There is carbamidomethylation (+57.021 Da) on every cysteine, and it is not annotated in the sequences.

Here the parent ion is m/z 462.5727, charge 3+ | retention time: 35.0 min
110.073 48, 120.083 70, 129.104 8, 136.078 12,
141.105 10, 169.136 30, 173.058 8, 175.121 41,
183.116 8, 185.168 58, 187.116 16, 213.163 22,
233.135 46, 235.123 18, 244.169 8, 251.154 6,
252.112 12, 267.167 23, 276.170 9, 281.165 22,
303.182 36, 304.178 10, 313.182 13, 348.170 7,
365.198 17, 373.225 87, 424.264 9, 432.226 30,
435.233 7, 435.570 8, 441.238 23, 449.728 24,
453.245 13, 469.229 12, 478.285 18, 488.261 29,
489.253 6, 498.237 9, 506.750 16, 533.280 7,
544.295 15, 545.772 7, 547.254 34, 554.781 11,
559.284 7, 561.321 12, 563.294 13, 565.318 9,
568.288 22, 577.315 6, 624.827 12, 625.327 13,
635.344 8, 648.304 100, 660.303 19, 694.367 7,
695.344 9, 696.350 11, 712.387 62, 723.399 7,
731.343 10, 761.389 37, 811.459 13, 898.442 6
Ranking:
1. M(+15.99)ILNHLTDEQR, probability 99%
PTMs: oxidation on M1
Monoisotopic mass: 1384.6769 Da
Mass error: +14.0 ppm
Bond coverage: 9 of 10
Protein match: Probable DNA-directed RNA polymerase subunit delta (rpoE, A0A1D2LST6)
Location: 1-11
Protein's organism: Brochothrix thermosphacta
Measured neutral mass: 1384.696 Da
Stretches of unproven order: M1-I2
Fragment matches: 648.304: y5; 110.073: imm(H); 233.135: a2; 175.121: y1; 761.389: y6; 303.182: y2; 547.254: y4; 432.226: y3; 488.261: b4; 449.728: y7^2; 441.238: prec-64^3; 478.285: int. ILNH; 365.198: int. LNH; 506.750: y8^2; 625.327: b5; 563.294: y9^2; 469.229: b8-17^2; 561.321: b5-64; 554.781: y9-17^2; 424.264: b4-64; 498.237: y8-17^2; 898.442: y7

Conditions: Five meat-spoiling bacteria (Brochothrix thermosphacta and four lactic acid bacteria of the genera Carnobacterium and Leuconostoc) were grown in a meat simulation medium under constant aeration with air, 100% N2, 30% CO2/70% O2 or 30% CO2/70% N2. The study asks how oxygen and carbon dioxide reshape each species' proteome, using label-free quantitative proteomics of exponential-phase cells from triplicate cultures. The sample: material: bacterial cells; medium: meat simulation medium; time: exponential growth phase. Peptides were generated by digestion with trypsin. Acquired on Q Exactive HF-X with HCD.